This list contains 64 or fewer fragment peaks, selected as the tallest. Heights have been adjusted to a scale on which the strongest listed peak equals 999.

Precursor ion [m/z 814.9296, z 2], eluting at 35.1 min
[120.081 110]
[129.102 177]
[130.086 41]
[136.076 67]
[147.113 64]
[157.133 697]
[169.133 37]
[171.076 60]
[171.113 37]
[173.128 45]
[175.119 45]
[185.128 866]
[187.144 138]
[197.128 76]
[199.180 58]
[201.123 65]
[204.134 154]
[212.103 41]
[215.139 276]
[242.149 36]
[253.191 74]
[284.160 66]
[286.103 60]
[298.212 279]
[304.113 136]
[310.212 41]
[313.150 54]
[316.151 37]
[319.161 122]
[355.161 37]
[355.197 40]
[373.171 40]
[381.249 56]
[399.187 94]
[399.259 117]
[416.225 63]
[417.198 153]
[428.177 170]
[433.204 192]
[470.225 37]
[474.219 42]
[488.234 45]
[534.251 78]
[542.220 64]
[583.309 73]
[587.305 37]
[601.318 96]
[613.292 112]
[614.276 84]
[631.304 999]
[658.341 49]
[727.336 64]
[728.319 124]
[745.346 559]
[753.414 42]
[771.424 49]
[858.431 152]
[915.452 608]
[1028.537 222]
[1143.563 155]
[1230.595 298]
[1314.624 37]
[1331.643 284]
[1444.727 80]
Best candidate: AILTSDLGINPTNDGK
Confidence in the match: 99%
Runners-up: none in contention
Formula: C69H117N19O26 | Precursor error: +1.8 ppm | Intensity explained: 87% | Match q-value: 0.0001 | Protein match: Ribosome-recycling factor (frr, C7GFX6) | Location: 80-95 | Species: Roseburia intestinalis | Neutral mass: 1627.845 Da | Order not shown by the fragments: A1-I2
Peak assignments: 129.102 y1-18 | 130.086 y1-17 | 147.113 y1 | 157.133 a2 | 171.113 int(LG) | 185.128 b2 | 187.144 int(LT-28) | 197.128 int(LT-18) | 204.134 y2 | 212.103 int(NP) | 215.139 int(LT) | 286.103 int(TSD-18) | 298.212 b3 | 304.113 int(TSD) | 313.150 int(NPT) | 316.151 int(SDL) | 319.161 y3 | 373.171 int(SDLG) | 381.249 b4-18 | 399.259 b4 | 417.198 int(LTSD) | 428.177 int(PTND) | 433.204 y4 | 534.251 y5 | 583.309 b6-18 | 601.318 b6 | 613.292 y6-18 | 614.276 y6-17 | 631.304 y6 | 727.336 y7-18 | 728.319 y7-17 | 745.346 y7 | 753.414 b8-18 | 771.424 b8 | 858.431 y8 | 915.452 y9 | 1028.537 y10 | 1143.563 y11 | 1230.595 y12 | 1314.624 y13-17 | 1331.643 y13 | 1444.727 y14

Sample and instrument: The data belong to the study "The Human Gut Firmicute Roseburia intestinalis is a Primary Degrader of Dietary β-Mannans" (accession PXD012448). The sample is from Roseburia intestinalis L1-82. The protease used was trypsin. The mass spectrometer used was Q Exactive, with HCD as the fragmentation method.